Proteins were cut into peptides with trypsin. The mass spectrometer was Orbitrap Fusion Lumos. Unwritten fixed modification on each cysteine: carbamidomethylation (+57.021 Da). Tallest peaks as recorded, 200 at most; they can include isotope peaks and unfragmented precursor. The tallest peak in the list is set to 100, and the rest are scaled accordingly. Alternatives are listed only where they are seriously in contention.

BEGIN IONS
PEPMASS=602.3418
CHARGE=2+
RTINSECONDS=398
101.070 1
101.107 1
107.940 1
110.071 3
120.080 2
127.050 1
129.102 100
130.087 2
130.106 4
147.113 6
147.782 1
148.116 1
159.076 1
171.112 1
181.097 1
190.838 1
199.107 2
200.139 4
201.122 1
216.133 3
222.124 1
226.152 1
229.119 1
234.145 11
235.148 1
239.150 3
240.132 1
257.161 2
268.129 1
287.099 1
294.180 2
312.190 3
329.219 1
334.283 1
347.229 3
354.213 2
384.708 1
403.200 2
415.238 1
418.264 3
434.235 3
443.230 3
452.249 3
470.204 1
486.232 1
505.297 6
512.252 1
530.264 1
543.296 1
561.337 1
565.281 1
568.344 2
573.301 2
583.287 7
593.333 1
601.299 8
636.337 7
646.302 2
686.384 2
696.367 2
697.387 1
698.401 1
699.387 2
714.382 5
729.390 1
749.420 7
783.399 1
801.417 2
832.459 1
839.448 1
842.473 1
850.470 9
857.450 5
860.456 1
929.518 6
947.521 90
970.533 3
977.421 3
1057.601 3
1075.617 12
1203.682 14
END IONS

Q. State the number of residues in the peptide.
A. The peptide is 10 residues long.

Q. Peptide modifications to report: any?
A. None to report.

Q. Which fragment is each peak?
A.
129.102	y1-H2O+
947.521	y8+
1203.682	p+
1075.617	y9+
234.145	y2+
929.518	y8-H2O+
147.113	y1+
857.450	b7+
130.106	y1-H2O+ isotope
239.150	b2-H2O+
1057.601	y9-H2O+
216.133	y2-H2O+
347.229	y3+
970.533	b8+
130.087	y1-NH3+
257.161	b2+
101.070	a1+
201.122	int(IS)
839.448	b7-H2O+
240.132	b2-NH3+
235.148	y2+ isotope
329.219	y3-H2O+
593.333	p-H2O++
148.116	y1+ isotope
229.119	int(LD)
101.107	K immonium

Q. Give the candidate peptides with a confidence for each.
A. QKVCLDIISK [98%]

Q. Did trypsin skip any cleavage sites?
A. 1, C-terminal to K2.

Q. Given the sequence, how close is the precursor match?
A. The theoretical value, m/z 602.3419, yields a relative error of -0.2 ppm.

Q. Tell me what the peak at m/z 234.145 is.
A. mz=234.145; ion=y2+; description=the last 2 residues (SK), charge 1+

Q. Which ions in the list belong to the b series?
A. b2, b7 and b8.